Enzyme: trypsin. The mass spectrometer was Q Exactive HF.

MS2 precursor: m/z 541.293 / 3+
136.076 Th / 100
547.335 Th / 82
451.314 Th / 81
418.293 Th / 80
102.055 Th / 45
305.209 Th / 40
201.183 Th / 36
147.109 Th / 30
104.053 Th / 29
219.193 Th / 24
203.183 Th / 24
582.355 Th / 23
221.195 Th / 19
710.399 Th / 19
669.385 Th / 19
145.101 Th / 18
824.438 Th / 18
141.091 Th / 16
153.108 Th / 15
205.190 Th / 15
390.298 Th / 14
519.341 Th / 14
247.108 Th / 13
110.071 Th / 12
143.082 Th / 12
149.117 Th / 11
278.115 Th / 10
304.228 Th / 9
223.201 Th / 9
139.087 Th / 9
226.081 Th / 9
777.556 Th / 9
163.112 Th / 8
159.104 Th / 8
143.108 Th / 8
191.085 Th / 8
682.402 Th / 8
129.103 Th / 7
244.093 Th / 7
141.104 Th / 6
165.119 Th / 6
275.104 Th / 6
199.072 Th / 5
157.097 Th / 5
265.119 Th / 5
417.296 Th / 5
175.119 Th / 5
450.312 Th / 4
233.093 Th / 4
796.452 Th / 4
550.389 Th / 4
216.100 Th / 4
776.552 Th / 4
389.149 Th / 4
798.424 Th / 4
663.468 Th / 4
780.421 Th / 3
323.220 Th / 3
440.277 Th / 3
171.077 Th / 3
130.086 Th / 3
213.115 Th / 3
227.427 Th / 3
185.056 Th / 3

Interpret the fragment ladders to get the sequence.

The precursor ion (m/z 541.293, charge 3+) has a neutral mass of 1620.857 Da.

y series, read from the C-terminus, beginning at water plus a proton (19.018):
y1 451.314: +432.296 = K(+304.21)
y2 582.355: +131.041 = M
y3 669.385: +87.030 = S
y4 798.424: +129.039 = E
Going from the last y ion to the whole peptide (MH+): 823.44 = a stretch that the mass alone does not identify

b series read N-terminus first; origin at a proton (1.007):
b1 418.293: +417.286 = L/I with the terminal +304.21
b2 547.335: +129.042 = E
b3 710.399: +163.064 = Y
b4 824.438: +114.039 = N

The sequence assigned to this spectrum is [iTRAQ8plex]-IEYNESMK[iTRAQ8plex], and its computed mass is 1620.864 Da. Caveat: nothing in these steps tells L from I.

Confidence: 0.99
Fragment matches: 136.076: immonium Y | 547.335: b2 | 451.314: y1 | 418.293: b1 | 102.055: immonium E | 305.209: cleaved tag | 104.053: immonium M | 582.355: y2 | 710.399: b3 | 669.385: y3 | 824.438: b4 | 390.298: a1 | 519.341: a2 | 226.081: int NE-H2O | 682.402: a3 | 244.093: int NE | 798.424: y4 | 780.421: y4-H2O